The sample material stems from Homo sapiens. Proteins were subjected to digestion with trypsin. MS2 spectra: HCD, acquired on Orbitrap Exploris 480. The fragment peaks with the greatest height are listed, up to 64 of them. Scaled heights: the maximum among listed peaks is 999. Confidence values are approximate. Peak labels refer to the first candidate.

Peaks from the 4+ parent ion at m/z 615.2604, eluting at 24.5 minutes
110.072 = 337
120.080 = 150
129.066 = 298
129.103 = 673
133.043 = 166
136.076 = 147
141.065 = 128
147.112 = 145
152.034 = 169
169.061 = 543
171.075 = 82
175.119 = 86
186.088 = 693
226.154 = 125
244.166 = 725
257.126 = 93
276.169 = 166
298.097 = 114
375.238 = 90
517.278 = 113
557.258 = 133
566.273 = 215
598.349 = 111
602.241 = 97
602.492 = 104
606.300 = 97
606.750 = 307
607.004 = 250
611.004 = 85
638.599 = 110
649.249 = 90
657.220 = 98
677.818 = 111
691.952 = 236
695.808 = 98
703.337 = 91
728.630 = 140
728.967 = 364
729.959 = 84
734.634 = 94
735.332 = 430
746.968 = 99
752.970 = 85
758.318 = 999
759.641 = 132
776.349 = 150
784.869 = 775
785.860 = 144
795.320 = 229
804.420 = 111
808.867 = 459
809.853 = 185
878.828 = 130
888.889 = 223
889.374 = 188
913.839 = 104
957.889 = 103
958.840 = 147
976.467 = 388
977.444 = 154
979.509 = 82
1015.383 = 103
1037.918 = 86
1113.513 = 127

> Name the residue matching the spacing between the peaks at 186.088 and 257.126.
The gap comes to 71.038. The residue that fits is alanine (A), residue mass 71.037.

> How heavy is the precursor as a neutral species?
From (m/z − 1.00728) × 4 we get 2457.012 Da.

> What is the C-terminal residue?
K (lysine).

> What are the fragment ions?
147.112 -> y1 +K, 244.166 -> y2 +P, 517.278 -> y4 +C[Carbamidomethyl]L, 804.420 -> y7 +GMV, 976.467 -> y9 +GD, 1113.513 -> y10 +H, 557.258 -> y10(2+), 695.808 -> y12(2+) +NY, 808.867 -> y14(2+) +PE, 888.889 -> y15(2+) +C[Carbamidomethyl], 638.599 -> y16(3+) +H, 691.952 -> y17(3+) +C[Carbamidomethyl], 734.634 -> y18(3+) +Q, 758.318 -> y19(3+) +A, 186.088 -> b2 +GQ, 257.126 -> b3 +A, 129.103 -> y1-H2O, 226.154 -> y2-H2O, 169.061 -> b2-NH3, 611.004 -> precursor-NH3(4+), 298.097 -> internal C[Carbamidomethyl]H, 110.072 -> imm. H, 133.043 -> imm. C(cam), 136.076 -> imm. Y

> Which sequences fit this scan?
GQAQC[Carbamidomethyl]HC[Carbamidomethyl]PENYHGDGMVC[Carbamidomethyl]LPK (confident)

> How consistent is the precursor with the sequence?
The m/z should be 615.2593 in theory, so the error is +1.7 ppm.

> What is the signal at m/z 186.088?
The signal at m/z 186.088 corresponds to b2, namely the first 2 residues (GQ), charge 1+.

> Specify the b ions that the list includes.
b2 and b3.

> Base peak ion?
m/z 758.318 is due to y19(3+), that is, the last 19 residues (AQCHCPENYHGDGMVCLPK), charge 3+.